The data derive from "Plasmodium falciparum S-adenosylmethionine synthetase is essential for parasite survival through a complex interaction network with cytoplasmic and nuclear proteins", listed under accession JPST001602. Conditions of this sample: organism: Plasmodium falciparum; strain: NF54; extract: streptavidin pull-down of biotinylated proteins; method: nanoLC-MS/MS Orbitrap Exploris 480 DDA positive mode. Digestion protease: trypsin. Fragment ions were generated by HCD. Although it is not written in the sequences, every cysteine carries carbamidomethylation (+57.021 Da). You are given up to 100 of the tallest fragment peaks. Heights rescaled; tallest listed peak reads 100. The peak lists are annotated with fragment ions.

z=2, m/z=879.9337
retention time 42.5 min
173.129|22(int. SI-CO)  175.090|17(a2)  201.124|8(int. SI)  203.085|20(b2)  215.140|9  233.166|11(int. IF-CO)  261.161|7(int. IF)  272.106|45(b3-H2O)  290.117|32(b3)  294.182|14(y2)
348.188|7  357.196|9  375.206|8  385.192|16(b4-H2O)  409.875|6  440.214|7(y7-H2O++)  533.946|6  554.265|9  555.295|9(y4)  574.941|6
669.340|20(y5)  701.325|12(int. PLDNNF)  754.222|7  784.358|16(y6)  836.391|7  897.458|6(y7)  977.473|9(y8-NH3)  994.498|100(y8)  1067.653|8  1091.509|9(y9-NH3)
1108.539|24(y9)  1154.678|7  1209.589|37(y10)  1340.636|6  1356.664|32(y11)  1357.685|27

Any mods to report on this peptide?
No.

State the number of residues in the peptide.
The peptide is 15 residues long.

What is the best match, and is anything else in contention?
* MASIFTNPLDNNFFK, probability 99%

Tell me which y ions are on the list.
y2, y4, y5, y6, y7, y8, y9, y10 and y11.

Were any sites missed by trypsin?
No, none.

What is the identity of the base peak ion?
m/z 994.498: y8, the last 8 residues (PLDNNFFK), charge 1+.

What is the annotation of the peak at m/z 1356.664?
You are looking at y11 at m/z 1356.664, which corresponds to the last 11 residues (FTNPLDNNFFK), charge 1+.